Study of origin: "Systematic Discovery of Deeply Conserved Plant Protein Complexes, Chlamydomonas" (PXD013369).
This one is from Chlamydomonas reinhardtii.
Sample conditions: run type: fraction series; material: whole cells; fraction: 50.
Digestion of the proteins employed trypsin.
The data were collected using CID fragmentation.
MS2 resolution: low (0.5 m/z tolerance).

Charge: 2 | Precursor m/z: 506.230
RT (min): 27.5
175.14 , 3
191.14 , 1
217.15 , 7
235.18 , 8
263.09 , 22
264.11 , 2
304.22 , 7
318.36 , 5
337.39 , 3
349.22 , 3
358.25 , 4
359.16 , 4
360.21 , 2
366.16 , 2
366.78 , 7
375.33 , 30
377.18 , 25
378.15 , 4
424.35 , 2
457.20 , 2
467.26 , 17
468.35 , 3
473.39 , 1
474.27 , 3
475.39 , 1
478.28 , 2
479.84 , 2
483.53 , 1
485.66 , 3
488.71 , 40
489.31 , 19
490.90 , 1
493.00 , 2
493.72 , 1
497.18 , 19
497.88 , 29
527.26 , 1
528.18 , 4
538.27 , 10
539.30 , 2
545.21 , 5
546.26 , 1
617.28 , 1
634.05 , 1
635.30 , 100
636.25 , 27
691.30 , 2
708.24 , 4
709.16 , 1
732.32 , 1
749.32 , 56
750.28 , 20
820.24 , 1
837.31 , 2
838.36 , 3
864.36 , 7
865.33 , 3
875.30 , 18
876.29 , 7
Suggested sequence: FDNPAYER
Match confidence: confident
Monoisotopic mass: 1010.4458 Da | Intensity explained: 69% | Backbone bonds with an ion: 7 of 7 | Neutral mass: 1010.445 Da | Specificity: one end was not made by the enzyme
Peaks accounted for:
175.14 y1
304.22 y2
467.26 y3
538.27 y4
635.30 y5
318.36 y5^2+
749.32 y6
375.33 y6^2+
864.36 y7
263.09 b2
377.18 b3
474.27 b4
545.21 b5
708.24 b6
837.31 b7
528.18 b5-NH3
235.18 a2
349.22 a3
497.18 precursor-H2O^2+
378.15 b3 M+1
468.35 y3 M+1
539.30 y4 M+1
546.26 b5 M+1
636.25 y5 M+1
709.16 b6 M+1
750.28 y6 M+1
865.33 y7 M+1